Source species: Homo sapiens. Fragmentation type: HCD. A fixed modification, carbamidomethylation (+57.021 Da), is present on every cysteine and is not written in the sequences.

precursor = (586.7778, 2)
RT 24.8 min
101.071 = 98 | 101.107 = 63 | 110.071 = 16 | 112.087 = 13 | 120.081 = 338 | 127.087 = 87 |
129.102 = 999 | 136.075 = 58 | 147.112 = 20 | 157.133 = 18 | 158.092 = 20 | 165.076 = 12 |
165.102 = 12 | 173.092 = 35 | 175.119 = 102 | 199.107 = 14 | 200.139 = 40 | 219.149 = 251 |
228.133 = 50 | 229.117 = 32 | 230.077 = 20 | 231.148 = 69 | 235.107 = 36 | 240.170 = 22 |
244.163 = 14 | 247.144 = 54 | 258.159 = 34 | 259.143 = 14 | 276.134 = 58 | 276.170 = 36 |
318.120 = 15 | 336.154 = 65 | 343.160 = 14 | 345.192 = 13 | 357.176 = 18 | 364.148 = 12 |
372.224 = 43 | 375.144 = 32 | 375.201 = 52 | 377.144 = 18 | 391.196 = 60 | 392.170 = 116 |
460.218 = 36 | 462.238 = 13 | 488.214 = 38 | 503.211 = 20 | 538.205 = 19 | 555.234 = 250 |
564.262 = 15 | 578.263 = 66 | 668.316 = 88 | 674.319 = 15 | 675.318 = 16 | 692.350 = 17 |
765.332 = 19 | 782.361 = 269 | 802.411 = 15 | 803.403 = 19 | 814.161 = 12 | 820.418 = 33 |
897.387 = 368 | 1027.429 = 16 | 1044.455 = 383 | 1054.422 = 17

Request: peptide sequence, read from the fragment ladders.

Precursor m/z 586.7778 at 2+ works out to 1171.541 Da neutral mass.

y-ion series, C-terminus onward, starting at 19.018 (water plus a proton):
y1 175.119: +156.101 = R
y3 392.170: +217.051 = possibly C(+57.02) + G (order not shown)
y4 555.234: +163.064 = Y
y5 668.316: +113.082 = L/I
y6 782.361: +114.045 = N
y7 897.387: +115.026 = D
y8 1044.455: +147.068 = F
MH+ exceeds the last y ion by 128.09, corresponding to K

The b-ion series, read from the N-terminus, with a start of 1.007 (one proton):
b2 276.170: +275.163 = possibly F + K (order not shown)
b3 391.196: +115.026 = D

Together the steps give KFDNLY[gap 217.051]R, with each open stretch written as its mass. L stands for leucine or isoleucine, which have the same mass.

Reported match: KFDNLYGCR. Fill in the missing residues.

- GC[Carbamidomethyl]: calculated 217.052, observed 217.051
Total: 1171.544 Da calculated, 1171.541 Da from the precursor.

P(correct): 99%
Explained peaks:
m/z 175.119: y1
m/z 392.170: y3
m/z 555.234: y4
m/z 668.316: y5
m/z 782.361: y6
m/z 897.387: y7
m/z 1044.455: y8
m/z 276.170: b2
m/z 391.196: b3
m/z 158.092: y1-17
m/z 318.120: y2-17
m/z 375.144: y3-17
m/z 538.205: y4-17
m/z 765.332: y6-17
m/z 1027.429: y8-17
m/z 258.159: b2-18
m/z 259.143: b2-17
m/z 488.214: b4-17
m/z 101.107: a1
m/z 578.263: precursor-17^2
m/z 200.139: internal-NL-28
m/z 228.133: internal-NL
m/z 230.077: internal-DN
m/z 343.160: internal-DNL
m/z 377.144: internal-FDN
m/z 112.087: imm(R-17)
m/z 120.081: imm(F)
m/z 136.075: imm(Y)